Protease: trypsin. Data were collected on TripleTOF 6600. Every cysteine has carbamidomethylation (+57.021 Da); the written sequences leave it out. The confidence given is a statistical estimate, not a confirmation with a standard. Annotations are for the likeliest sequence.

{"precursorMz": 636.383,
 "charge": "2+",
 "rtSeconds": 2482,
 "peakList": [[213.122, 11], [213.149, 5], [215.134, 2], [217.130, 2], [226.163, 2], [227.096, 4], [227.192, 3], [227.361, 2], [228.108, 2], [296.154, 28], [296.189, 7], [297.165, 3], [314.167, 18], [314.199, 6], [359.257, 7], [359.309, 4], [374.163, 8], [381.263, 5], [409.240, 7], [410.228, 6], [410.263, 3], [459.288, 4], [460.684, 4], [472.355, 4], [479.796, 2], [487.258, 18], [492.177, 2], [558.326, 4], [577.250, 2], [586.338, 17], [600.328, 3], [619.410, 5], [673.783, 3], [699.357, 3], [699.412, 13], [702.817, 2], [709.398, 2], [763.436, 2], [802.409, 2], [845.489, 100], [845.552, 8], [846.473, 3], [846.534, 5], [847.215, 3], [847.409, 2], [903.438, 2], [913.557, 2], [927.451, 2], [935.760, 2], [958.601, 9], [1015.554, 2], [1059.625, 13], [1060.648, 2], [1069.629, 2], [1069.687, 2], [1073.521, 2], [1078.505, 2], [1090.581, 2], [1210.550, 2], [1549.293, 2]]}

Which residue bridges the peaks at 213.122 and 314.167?
A difference of 101.045 is observed; it matches threonine (T), residue mass 101.048.

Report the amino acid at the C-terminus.
Lysine, symbol K.

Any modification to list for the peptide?
Modified: yes (acetylation on the N-terminus).

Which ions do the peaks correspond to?
  213.122 b2
  215.134 internal-TL
  227.096 internal-PE
  296.154 b3-H2O
  296.189 internal-VTL-H2O
  314.167 b3
  314.199 internal-VTL
  359.257 y3
  374.163 internal-PEF
  409.240 b4-H2O
  472.355 y4
  479.796 y8²⁺
  619.410 y5
  845.489 y7
  958.601 y8
  1059.625 y9

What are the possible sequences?
#1 [+42.0106]-AVTLPEFIVLK: very strong

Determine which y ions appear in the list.
y3, y4, y5, y7, y8 and y9.